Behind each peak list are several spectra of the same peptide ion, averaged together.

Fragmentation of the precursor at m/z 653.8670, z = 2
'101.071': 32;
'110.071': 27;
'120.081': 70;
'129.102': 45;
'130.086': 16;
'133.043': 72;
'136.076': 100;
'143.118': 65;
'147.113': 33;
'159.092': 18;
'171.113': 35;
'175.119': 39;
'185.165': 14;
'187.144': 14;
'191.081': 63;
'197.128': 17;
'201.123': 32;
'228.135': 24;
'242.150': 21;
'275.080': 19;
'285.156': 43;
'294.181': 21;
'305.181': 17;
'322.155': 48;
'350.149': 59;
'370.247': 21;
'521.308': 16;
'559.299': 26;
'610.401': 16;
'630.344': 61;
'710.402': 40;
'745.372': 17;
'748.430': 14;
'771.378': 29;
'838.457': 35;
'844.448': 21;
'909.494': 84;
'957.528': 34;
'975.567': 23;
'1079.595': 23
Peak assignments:
m/z 175.119: y1 +R
m/z 710.402: y6
m/z 838.457: y7 +Q
m/z 909.494: y8 +A
m/z 1079.595: y10 +GI
m/z 228.135: b3 +AGV
m/z 285.156: b4 +G
m/z 101.071: a2
m/z 242.150: internal GIA
m/z 120.081: imm F
Call: AGVGIAQGFLFAR
Certainty: confident
Modifications: none
Molecular formula: C61H95N17O15
Share of listed intensity explained: 29%
Protein: Probable cyclic di-GMP phosphodiesterase PdeK (pdeK, P37649)
Protein's organism: Escherichia coli

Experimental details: Species of origin: Escherichia coli. Ion dissociation was performed by HCD.